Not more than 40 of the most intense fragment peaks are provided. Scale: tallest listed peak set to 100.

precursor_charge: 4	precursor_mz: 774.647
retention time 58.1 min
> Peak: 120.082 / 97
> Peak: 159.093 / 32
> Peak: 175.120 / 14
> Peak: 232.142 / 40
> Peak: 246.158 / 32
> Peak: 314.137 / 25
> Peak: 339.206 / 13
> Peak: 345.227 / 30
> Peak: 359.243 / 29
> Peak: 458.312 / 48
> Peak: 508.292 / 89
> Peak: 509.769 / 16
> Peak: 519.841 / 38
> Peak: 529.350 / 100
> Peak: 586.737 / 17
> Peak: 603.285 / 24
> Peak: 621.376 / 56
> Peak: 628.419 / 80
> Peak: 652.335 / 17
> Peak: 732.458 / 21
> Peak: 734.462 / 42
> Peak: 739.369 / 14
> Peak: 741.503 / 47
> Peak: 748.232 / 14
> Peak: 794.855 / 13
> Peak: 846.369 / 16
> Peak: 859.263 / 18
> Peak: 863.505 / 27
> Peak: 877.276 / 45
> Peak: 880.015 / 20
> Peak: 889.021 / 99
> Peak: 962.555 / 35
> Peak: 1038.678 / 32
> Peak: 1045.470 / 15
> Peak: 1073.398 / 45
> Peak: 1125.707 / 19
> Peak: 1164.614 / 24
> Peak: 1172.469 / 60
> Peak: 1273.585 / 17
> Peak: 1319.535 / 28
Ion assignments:
175.120: y1 +R
246.158: y2 +A
359.243: y3 +L
458.312: y4 +V
529.350: y5 +A
628.419: y6 +V
741.503: y7 +L
1038.678: y10 +PTV
519.841: y10²⁺
1125.707: y11 +S
732.458: y14²⁺ +PLQ
889.021: y17²⁺ +PES
962.555: y18²⁺ +F
748.232: b7
877.276: b8 +E
1073.398: b10 +PV
1172.469: b11 +V
1319.535: b12 +F
880.015: y17-H2O²⁺
859.263: b8-H2O
314.137: internal-PES
339.206: internal-PLQ
652.335: internal-PESPLQ
120.082: imm. F
Match: DSEDDGEEPVVFPESPLQSPTVLVAVLAR (99%)
Mods: none
Theoretical neutral mass: 3094.5346 Da
Taxon: Homo sapiens
Observed mass: 3094.559 Da
Probable second peptide in the scan: LM(ox)DNIDQAQLDWELIYIGR/3 at m/z 774.72, with y2 232.142, y3 345.227, y4 508.292, b5 603.285, y5 621.376, y6 734.462, b7 846.369, y7 863.505, b9 1045.470, y9 1164.614, b11 1273.585

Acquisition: Sample source (organism): Homo sapiens. Digested with trypsin. Fragmentation type: HCD.